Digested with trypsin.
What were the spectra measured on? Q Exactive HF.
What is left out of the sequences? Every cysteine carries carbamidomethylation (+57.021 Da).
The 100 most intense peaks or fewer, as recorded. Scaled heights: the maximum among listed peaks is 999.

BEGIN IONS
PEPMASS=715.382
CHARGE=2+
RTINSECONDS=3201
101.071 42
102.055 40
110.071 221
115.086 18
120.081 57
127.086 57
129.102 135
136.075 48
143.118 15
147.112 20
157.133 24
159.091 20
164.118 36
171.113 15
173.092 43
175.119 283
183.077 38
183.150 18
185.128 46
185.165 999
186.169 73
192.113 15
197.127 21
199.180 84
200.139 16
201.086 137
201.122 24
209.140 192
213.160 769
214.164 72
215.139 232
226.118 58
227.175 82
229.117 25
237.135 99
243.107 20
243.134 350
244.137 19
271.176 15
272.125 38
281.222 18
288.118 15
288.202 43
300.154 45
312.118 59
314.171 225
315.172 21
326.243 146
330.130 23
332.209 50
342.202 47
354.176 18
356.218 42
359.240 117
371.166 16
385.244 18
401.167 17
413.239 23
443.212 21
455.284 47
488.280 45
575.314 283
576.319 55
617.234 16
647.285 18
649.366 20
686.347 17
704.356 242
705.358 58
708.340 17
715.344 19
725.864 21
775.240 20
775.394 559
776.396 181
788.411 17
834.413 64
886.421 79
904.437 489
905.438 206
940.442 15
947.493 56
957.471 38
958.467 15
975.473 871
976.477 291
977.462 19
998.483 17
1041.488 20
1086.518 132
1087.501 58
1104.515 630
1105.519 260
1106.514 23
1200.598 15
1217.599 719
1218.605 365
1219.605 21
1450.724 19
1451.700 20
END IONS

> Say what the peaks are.
Imm-E at 102.055; int. AI-CO at 157.133; int. EA-CO at 173.092; y1 at 175.119; int. EA-H2O at 183.077; int. AI at 185.128; a2 at 185.165; a2 iso1 at 186.169; int. IL-CO at 199.180; int. EA at 201.086; b2 at 213.160; b2 iso1 at 214.164; int. LE-CO at 215.139; int. IL at 227.175; int. LE at 243.134; int. LE iso1 at 244.137; y2-NH3 at 271.176; int. AEA at 272.125; int. AES at 288.118; y2 at 288.202; int. EAE-H2O at 312.118; int. LEA at 314.171; int. LEA iso1 at 315.172; b3 at 326.243; int. EAE at 330.130; int. ILE at 356.218; y3 at 359.240; int. EAEA at 401.167; int. LEAE at 443.212; b4 at 455.284; y4 at 488.280; y5 at 575.314; y5 iso1 at 576.319; y6-H2O at 686.347; y6 at 704.356; y6 iso1 at 705.358; y7 at 775.394; y7 iso1 at 776.396; y8-H2O at 886.421; y8 at 904.437; y8 iso1 at 905.438; y9-H2O at 957.471; y9-H2O iso1 at 958.467; y9 at 975.473; y9 iso1 at 976.477; y10 at 1104.515; y10 iso1 at 1105.519; y10 iso2 at 1106.514; y11 at 1217.599; y11 iso1 at 1218.605; y11 iso2 at 1219.605

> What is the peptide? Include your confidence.
VILEAEAESEAIR 99%

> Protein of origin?
Band 7 domain-containing protein (DPMN_150656, A0A9D4FI36), residues 306 to 318.

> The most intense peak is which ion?
The identity of the m/z 185.165 peak is a2: the first 2 residues (VI), charge 1+, minus CO.